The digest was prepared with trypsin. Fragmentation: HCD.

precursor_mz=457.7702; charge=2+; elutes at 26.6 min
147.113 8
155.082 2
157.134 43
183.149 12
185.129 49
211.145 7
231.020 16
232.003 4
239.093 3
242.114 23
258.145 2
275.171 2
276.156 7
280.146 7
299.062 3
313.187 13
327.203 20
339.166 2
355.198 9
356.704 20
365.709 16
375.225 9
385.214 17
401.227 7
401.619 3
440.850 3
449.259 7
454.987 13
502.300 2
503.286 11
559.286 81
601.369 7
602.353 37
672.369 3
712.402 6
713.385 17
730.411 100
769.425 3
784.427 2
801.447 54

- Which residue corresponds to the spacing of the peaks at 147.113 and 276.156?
  The gap is 129.043, which matches glutamine (Q) with deamidation, residue mass 129.043.

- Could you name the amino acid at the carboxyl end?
  Lysine (K).

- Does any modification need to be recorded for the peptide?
  Yes, it has deamidation on Q7.

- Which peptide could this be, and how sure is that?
  LAQVQVQ[Deamidated]K (very strong)

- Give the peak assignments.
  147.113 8 y1
155.082 2 ?
157.134 43 a2
183.149 12 ?
185.129 49 b2
211.145 7 ?
231.020 16 ?
232.003 4 ?
239.093 3 ?
242.114 23 ?
258.145 2 y2-H2O
275.171 2 ?
276.156 7 y2
280.146 7 ?
299.062 3 ?
313.187 13 b3
327.203 20 internal VQV
339.166 2 ?
355.198 9 ?
356.704 20 ?
365.709 16 y6 2+
375.225 9 y3
385.214 17 ?
401.227 7 y7 2+
401.619 3 ?
440.850 3 ?
449.259 7 p-NH3 2+
454.987 13 ?
502.300 2 ?
503.286 11 y4
559.286 81 ?
601.369 7 ?
602.353 37 y5
672.369 3 ?
712.402 6 ?
713.385 17 y6-NH3
730.411 100 y6
769.425 3 ?
784.427 2 y7-NH3
801.447 54 y7